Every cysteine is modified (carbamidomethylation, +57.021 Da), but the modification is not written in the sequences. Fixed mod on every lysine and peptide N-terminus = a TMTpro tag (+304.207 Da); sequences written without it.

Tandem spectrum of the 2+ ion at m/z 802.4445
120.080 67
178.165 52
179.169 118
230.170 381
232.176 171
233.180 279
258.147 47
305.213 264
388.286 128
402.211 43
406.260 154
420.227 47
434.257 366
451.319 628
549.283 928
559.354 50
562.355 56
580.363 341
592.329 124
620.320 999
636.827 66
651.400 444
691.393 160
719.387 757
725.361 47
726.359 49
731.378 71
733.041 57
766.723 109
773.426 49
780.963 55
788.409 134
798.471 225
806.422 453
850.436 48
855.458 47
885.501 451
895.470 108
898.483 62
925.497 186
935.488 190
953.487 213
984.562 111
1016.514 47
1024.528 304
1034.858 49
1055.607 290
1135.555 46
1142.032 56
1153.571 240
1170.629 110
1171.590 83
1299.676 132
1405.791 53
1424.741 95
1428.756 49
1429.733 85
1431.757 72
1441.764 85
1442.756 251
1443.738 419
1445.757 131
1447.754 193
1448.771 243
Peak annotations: 120.080 (imm(F)), 258.147 (int. AVS), 305.213 (tag ion), 406.260 (a1), 434.257 (b1), 451.319 (y1), 549.283 (b2), 562.355 (y2-H2O), 580.363 (y2), 592.329 (a3), 620.320 (b3), 651.400 (y3), 691.393 (a4), 719.387 (b4), 788.409 (b5-H2O), 798.471 (y4), 806.422 (b5), 885.501 (y5), 925.497 (a6), 935.488 (b6-H2O), 953.487 (b6), 984.562 (y6), 1024.528 (b7), 1055.607 (y7), 1135.555 (b8-H2O), 1153.571 (b8), 1170.629 (y8)
Best match: EDAVSFAEK (0.99)
PTMs: only the fixed ones

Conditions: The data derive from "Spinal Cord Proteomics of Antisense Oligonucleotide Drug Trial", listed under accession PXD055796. The sample under study is from Homo sapiens. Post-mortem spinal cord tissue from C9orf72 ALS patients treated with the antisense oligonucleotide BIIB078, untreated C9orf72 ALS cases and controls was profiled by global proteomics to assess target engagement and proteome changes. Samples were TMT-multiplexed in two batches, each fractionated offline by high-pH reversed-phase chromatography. Sample details: run type: fraction series; material: spinal cord tissue; extract: high-pH reversed-phase peptide fraction; fraction: 58. The peptides come from proteins digested with trypsin. These are HCD spectra acquired on Orbitrap Astral.